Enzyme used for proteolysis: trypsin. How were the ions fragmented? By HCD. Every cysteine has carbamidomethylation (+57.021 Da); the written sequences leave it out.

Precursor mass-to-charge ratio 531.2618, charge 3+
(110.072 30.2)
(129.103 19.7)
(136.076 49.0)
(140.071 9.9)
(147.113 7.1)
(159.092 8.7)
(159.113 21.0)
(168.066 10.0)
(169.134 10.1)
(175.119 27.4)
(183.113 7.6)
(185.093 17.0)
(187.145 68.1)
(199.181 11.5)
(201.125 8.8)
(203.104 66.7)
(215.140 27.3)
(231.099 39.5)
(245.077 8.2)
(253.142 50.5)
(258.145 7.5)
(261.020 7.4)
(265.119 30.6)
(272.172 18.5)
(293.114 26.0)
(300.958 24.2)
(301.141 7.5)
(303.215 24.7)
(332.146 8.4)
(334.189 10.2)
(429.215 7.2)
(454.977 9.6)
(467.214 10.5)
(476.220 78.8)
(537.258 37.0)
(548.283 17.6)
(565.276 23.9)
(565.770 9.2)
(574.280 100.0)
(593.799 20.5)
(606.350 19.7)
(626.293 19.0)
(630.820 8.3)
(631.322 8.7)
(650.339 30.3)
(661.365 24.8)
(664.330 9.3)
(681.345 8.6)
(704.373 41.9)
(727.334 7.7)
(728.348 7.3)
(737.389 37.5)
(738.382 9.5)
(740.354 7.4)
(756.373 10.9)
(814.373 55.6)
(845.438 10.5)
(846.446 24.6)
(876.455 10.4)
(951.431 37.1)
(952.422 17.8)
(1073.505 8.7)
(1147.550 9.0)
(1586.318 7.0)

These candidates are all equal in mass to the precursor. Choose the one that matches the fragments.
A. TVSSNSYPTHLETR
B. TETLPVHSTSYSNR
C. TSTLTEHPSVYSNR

Choice B, TETLPVHSTSYSNR. The counts of b and y ions that match are 2 for A, 12 for B and 1 for C.

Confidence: 0.99
Fragment annotation:
110.072 → imm(H)
136.076 → imm(Y)
175.119 → y1
187.145 → internal TL-CO
203.104 → a2
215.140 → internal TL
231.099 → b2
332.146 → b3
334.189 → internal PVH
467.214 → y8-H2O++
476.220 → y8++
565.276 → y10-H2O++
565.770 → y10-NH3++
574.280 → y10++
626.293 → y5
630.820 → y11++
631.322 → y11++ isotope
681.345 → y12++
727.334 → y6
814.373 → y7
951.431 → y8
1147.550 → y10